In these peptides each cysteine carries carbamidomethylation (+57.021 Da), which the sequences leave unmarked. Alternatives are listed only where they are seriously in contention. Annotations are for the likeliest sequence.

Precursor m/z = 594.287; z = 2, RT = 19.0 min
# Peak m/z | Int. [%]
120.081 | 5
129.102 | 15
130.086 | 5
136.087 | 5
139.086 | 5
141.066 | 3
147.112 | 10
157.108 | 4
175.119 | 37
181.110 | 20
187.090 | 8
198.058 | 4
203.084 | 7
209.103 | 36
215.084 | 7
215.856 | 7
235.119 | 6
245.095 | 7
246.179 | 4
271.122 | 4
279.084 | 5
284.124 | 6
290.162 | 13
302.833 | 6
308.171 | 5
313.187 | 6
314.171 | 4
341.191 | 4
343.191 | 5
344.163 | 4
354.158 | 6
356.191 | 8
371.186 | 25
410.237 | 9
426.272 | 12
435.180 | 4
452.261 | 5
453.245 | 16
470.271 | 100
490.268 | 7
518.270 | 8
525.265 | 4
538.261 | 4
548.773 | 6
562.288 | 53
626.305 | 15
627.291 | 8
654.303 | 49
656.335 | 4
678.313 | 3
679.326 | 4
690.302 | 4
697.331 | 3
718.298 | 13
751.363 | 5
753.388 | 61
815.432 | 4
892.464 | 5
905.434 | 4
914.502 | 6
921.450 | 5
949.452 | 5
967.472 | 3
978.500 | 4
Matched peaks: 175.119: y1 +R | 470.271: y4 +PPT | 656.335: y6 +GE | 753.388: y7 +P | 279.084: b2 +M(ox)M | 435.180: b3 +R | 718.298: b6 +PGE | 157.108: y1-H2O | 356.191: y3-NH3 | 452.261: y4-H2O | 453.245: y4-NH3 | 892.464: y8-NH3 | 215.084: b2-CH4SO | 371.186: b3-CH4SO | 654.303: b6-CH4SO | 949.452: b9-CH4SO | 690.302: a6 | 562.288: precursor-CH4SO^2 | 284.124: int. PGE
Match: M(ox)MRPGEPPTR [low]; alternatively MM(ox)RPGEPPTR [low]
From protein: DNA-directed RNA polymerase subunit beta (rpoB, B4EYU9)
Organism: Proteus mirabilis
Measured neutral mass: 1186.559 Da

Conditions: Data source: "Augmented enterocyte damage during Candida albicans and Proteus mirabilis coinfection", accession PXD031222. The study covers Candida albicans and Proteus mirabilis HI4320. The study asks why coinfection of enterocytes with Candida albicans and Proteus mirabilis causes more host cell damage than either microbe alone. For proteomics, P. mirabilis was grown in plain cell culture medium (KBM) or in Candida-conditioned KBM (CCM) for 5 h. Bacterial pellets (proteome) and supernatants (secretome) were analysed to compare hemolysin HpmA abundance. Recorded for this sample: strain: HI4320; medium: KBM cell culture medium; treatment: none (unconditioned medium); time: 5 h. Proteins were cut into peptides with trypsin. Acquisition instrument: Q Exactive HF.